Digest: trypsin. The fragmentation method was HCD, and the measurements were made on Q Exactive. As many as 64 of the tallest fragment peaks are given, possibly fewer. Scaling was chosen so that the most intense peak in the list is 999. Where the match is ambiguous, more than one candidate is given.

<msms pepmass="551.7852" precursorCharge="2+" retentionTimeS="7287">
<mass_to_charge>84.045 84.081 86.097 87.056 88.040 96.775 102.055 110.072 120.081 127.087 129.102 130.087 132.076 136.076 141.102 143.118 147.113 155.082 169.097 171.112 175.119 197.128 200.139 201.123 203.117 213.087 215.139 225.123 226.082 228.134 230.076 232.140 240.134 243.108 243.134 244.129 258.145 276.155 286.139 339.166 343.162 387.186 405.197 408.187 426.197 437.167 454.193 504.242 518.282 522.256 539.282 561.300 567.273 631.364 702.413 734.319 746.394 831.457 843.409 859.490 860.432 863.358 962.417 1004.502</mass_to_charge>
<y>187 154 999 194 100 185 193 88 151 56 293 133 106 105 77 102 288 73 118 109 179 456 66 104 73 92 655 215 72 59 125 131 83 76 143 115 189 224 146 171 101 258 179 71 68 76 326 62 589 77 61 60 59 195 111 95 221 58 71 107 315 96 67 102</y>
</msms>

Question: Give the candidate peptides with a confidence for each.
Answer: ELNDLLEEK 99%

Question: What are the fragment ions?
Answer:
84.05 imm. E-H2O
84.08 imm. K-NH3
86.10 imm. L/I
87.06 imm. N
88.04 imm. D
102.06 a1
129.10 y1-H2O
130.09 y1-NH3
147.11 y1
200.14 int. LN-CO
215.14 a2
225.12 b2-H2O
228.13 int. LN
230.08 int. ND
243.13 b2
258.15 y2-H2O
276.16 y2
339.17 b3-H2O
343.16 int. LND
387.19 y3-H2O
405.20 y3
454.19 b4-H2O
518.28 y4
567.27 b5-H2O
631.36 y5
746.39 y6
843.41 y7-NH3
860.43 y7

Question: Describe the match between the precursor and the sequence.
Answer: The deviation from the calculated m/z of 551.7850 is +0.4 ppm.

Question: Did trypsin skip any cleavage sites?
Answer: None.